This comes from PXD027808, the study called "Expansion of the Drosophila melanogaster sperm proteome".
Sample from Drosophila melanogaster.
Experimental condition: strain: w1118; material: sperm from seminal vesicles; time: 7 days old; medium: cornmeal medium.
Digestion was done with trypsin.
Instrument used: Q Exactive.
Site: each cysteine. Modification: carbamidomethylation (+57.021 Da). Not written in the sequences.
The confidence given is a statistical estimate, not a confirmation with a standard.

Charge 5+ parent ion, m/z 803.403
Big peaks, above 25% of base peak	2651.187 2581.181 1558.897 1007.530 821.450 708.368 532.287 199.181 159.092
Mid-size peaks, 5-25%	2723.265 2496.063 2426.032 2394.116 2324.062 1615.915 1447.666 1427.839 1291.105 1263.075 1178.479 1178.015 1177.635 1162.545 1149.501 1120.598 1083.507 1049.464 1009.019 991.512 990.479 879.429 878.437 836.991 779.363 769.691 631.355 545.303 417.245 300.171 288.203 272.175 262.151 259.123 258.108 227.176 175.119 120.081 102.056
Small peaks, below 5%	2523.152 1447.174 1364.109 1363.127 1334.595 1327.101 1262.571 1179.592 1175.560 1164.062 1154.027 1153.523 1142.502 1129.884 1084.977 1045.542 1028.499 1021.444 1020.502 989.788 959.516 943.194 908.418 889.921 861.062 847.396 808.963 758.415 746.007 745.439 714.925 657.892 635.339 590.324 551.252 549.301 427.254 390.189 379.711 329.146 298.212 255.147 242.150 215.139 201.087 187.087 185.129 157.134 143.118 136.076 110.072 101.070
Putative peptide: ILAELDTDRIEVENCGHAESAAEGAALGIWLYQELR
Match probability: 50%
Not ruled out: ILAELDTDRIEVENCGHAESAAEGAALGIWIYQELR [50%]
Mass alone cannot separate the I and L versions.
Measured neutral mass: 4011.979 Da
Explained peaks for the first candidate: y7 (1007.530), y5 (708.368), y6 (821.450), b24 (2581.181), immonium W (159.092), a2 (199.181), y9 (1177.635), b26 (2723.265), b2 (227.176), b21 (2324.062), b24^2 (1291.105), y1 (175.119), y4 (545.303), int(IW-28) (272.175), immonium E (102.056), y2 (288.203), b21^2 (1162.545), int(IW) (300.171), y3 (417.245), b19^2 (1083.507), int(QE) (258.108), b28^2 M+1 (1447.666), int(LA) (185.129), immonium Y (136.076), b3 (298.212), immonium H (110.072), b21-17^2 (1154.027), b24^3 (861.062), b28^2 (1447.174), int(AE) (201.087), b26^3 (908.418), b4 (427.254), int(ALG) (242.150), int(AAEG) (329.146), immonium Q (101.070), b11^2 (635.339), b23^2 (1262.571), int(LA-28) (157.134)